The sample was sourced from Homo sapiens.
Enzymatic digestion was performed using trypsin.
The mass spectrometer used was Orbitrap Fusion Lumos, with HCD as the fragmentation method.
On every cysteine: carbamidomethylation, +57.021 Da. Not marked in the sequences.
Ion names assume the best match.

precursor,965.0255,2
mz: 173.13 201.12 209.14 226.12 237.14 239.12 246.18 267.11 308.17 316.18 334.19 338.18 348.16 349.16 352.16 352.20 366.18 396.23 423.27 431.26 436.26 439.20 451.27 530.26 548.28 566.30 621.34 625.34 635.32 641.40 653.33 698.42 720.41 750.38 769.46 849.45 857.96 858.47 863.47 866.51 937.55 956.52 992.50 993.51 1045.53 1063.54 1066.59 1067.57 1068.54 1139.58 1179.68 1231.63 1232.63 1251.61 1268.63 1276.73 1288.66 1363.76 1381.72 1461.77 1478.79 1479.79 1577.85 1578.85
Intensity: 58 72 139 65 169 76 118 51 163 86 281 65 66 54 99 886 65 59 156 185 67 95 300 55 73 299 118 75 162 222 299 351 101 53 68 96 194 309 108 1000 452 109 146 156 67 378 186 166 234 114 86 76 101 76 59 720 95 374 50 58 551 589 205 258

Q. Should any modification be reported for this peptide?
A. Negative.

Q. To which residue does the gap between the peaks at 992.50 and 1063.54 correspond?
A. It works out to 71.04, which fits alanine (A) (residue mass 71.04).

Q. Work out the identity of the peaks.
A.
ion	m/z
y2	246.18
y4	431.26
y6	641.40
y7	698.42
y8	769.46
y9	866.51
y10	937.55
y11	1066.59
y12	1179.68
y13	1276.73
y14	1363.76
y15	1478.79
y16	1577.85
y17++	857.96
b3	352.20
b4	451.27
b5	566.30
b6	653.33
b7	750.38
b8	863.47
b9	992.50
b10	1063.54
b12	1231.63
b13	1288.66
y15-NH3	1461.77
y17-NH3++	849.45
b3-H2O	334.19
b5-H2O	548.28
b6-H2O	635.32
b10-H2O	1045.53
a4	423.27
a6	625.34
precursor-NH3++	956.52
HV-CO internal	209.14
PAG internal	226.12
HV internal	237.14
TH internal	239.12
THV internal	338.18
HVD internal	352.16
PLGQ internal	396.23
PAGPL internal	436.26
HVDS internal	439.20
y17++ iso1	858.47
b9 iso1	993.51
b12 iso1	1232.63
y15 iso1	1479.79
y16 iso1	1578.85

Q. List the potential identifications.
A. {"LTHVDSPLEAPAGPLGQVK": "99%"}

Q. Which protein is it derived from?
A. Extended synaptotagmin-1 (ESYT1, Q9BSJ8), residues 958 to 976.

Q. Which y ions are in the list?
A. y2, y4, y6, y7, y8, y9, y10, y11, y12, y13, y14, y15, y16 and y17.

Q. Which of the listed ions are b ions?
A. b3, b4, b5, b6, b7, b8, b9, b10, b12 and b13.